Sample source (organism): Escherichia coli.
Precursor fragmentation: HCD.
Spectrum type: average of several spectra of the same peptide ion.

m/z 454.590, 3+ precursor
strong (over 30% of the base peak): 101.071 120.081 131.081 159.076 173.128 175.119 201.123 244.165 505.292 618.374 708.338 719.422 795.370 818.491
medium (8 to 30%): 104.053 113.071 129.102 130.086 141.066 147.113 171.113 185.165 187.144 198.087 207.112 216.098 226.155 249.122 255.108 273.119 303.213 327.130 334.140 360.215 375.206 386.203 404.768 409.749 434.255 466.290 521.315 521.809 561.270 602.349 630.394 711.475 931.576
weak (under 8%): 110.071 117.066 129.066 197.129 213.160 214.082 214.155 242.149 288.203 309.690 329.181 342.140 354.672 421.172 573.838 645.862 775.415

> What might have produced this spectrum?
1) ASGSQLVTLAMKR	near certain

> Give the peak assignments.
Imm-Q = 101.071, Imm-M = 104.053, a2 = 131.081, b2-H2O = 141.066, b2 = 159.076, internal VT-CO = 173.128, y1 = 175.119, internal LV-CO = 185.165, b3-H2O = 198.087, internal VT = 201.123, internal LV = 213.160, internal QL-CO = 214.155, b3 = 216.098, internal QL = 242.149, internal GSQ-H2O = 255.108, internal GSQ = 273.119, y2 = 303.213, y5++ = 309.690, internal SQL = 329.181, y6++ = 360.215, internal GSQL = 386.203, y7++ = 409.749, y3 = 434.255, y8++ = 466.290, y4 = 505.292, y9-H2O++ = 521.315, y9-NH3++ = 521.809, y10++ = 573.838, y11++ = 602.349, y5 = 618.374, y12++ = 645.862, y6 = 719.422, y7 = 818.491, y8 = 931.576

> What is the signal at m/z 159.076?
At m/z 159.076: b2, corresponding to the first 2 residues (AS), charge 1+.

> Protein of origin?
Thiazole synthase (thiG, P30139), residues 32 to 44.

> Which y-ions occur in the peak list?
y1, y2, y3, y4, y5, y6, y7, y8, y10, y11 and y12.

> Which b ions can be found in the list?
b2 and b3.